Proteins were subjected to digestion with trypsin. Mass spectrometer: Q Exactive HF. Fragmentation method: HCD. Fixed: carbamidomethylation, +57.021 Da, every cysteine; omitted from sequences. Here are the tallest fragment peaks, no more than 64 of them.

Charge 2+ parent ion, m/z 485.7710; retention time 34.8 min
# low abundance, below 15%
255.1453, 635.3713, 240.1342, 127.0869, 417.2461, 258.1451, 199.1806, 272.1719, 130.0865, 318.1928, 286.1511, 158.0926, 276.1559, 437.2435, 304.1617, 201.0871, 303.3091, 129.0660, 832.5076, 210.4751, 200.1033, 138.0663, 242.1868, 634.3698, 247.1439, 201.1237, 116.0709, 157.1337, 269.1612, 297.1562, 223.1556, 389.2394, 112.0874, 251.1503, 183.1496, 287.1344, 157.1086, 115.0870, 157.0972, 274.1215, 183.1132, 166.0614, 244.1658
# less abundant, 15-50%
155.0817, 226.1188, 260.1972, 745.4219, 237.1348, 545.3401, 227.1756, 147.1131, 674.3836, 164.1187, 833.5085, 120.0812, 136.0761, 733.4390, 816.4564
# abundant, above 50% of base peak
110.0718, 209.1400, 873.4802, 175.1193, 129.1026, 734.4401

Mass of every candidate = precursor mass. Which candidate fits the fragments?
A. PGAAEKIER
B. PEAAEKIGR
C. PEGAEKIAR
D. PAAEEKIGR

Option A: PGAAEKIER. b and y ions with a match: 12 for A, 3 for B, 3 for C and 4 for D.

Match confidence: firm
Matched peaks: y8 873.4802, y1 175.1193, b2 155.0817, b3 226.1188, y6 745.4219, y4 545.3401, y5 674.3836, y7 816.4564, a2 127.0869, y3 417.2461, y2-H2O 286.1511, y1-NH3 158.0926, y8²⁺ 437.2435, y2 304.1617, int. GAA 200.1033, a4 269.1612, b4 297.1562, immonium R-NH3 112.0874, y2-NH3 287.1344, y1-H2O 157.1086